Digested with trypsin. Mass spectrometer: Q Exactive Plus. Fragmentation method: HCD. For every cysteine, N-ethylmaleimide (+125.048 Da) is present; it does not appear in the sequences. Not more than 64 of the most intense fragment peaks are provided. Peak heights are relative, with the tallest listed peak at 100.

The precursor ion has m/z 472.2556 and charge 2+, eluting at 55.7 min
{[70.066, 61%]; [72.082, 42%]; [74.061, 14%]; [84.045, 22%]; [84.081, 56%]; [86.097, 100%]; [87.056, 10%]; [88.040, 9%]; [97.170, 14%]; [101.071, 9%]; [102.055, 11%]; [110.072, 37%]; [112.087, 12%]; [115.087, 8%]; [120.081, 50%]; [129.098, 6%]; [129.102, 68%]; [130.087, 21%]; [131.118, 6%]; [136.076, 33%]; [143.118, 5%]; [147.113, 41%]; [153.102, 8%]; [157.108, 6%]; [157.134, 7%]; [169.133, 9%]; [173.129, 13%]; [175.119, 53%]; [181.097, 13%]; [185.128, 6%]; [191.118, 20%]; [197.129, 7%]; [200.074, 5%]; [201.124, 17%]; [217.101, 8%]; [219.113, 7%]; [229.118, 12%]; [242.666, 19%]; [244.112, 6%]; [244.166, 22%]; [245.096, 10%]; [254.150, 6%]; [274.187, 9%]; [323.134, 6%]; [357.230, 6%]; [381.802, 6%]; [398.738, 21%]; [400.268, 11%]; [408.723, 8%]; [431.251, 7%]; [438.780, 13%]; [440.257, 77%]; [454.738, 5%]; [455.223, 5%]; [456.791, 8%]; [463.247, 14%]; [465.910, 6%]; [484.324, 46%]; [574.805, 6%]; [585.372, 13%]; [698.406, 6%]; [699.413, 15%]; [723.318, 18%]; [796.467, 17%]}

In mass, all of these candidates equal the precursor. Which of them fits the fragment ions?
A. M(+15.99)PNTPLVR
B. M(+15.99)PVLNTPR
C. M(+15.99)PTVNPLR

Select A (M(+15.99)PNTPLVR).

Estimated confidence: 0.99
Ions assigned: y(1) = 175.119, y(2) = 274.187, y(4) = 484.324, y(4)^2 = 242.666, y(5) = 585.372, y(6) = 699.413, y(7) = 796.467, y(7)^2 = 398.738, b(2) = 245.096, y(1)-18 = 157.108, b(2)-64 = 181.097, a(2) = 217.101, p-64^2 = 440.257, p-18^2 = 463.247, immonium P = 70.066, immonium V = 72.082, immonium T = 74.061, immonium L/I = 86.097, immonium N = 87.056, immonium R-17 = 112.087